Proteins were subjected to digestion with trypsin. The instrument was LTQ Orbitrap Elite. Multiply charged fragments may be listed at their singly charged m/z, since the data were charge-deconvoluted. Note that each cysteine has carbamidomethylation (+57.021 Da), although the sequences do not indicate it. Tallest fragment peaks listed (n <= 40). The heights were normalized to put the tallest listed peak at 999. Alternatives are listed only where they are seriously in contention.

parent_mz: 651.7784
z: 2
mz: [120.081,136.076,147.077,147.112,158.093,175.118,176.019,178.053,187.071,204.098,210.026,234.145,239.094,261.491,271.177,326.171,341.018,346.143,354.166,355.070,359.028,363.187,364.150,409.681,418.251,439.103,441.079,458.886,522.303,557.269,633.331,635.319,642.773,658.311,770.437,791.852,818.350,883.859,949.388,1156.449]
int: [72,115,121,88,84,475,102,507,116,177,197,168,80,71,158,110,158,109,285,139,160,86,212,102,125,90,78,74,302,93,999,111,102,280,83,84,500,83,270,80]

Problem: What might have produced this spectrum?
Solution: (pyro)-QEIMCTGHESK
Est. probability: 99%
Other candidates: -

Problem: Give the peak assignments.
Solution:
* 147.112 = y1+
* 234.145 = y2+
* 326.171 = a3+
* 354.166 = b3+
* 363.187 = y3+
* 409.681 = y7++
* 557.269 = y5+
* 642.773 = precursor-H2O++
* 658.311 = y6+
* 818.350 = y7+
* 949.388 = y8+
* 1156.449 = b10+